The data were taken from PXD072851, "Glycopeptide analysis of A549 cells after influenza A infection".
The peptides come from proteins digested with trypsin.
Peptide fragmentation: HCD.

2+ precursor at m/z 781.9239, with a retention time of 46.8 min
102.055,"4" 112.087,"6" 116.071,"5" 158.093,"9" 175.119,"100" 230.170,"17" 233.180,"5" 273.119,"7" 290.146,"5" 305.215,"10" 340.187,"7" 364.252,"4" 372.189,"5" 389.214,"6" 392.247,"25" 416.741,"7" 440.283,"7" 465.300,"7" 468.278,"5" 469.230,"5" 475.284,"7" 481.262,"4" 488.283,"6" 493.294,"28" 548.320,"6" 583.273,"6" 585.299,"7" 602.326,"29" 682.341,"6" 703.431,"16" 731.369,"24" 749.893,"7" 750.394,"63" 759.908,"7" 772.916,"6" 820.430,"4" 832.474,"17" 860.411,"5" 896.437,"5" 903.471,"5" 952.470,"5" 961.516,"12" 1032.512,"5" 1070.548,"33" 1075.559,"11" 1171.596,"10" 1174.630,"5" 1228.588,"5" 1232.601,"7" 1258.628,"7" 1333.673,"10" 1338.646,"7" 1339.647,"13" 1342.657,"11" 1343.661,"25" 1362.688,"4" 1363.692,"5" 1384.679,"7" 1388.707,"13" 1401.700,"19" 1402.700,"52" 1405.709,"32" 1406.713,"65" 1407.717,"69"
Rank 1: [TMTpro]-STPLEENVVDR (prob. 0.99)
Elemental formula: C60[13C]7H112N16[15N]2O24
Theoretical neutral mass: 1561.8272 Da
Error: +3.8 ppm
Intensity explained: 46%
Bonds covered: 9 of 10
Source protein: Mitotic interactor and substrate of PLK1 (MISP, Q8IVT2)
Organism: Homo sapiens
Measured neutral mass: 1561.833 Da
Order not shown by the fragments: P3-L4
Labelled peaks:
175.12	y(1)
290.15	y(2)
389.21	y(3)
488.28	y(4)
602.33	y(5)
731.37	y(6)
860.41	y(7)
1070.55	y(9)
1171.60	y(10)
392.25	b(1)
493.29	b(2)
703.43	b(4)
832.47	b(5)
961.52	b(6)
1075.56	b(7)
1174.63	b(8)
158.09	y(1)-NH3
273.12	y(2)-NH3
372.19	y(3)-NH3
585.30	y(5)-NH3
475.28	b(2)-H2O
364.25	a(1)
465.30	a(2)
772.92	p-H2O++
340.19	int. PLE
469.23	int. PLEE
583.27	int. PLEEN
682.34	int. PLEENV
102.06	immonium E
112.09	immonium R-NH3
305.22	cleaved tag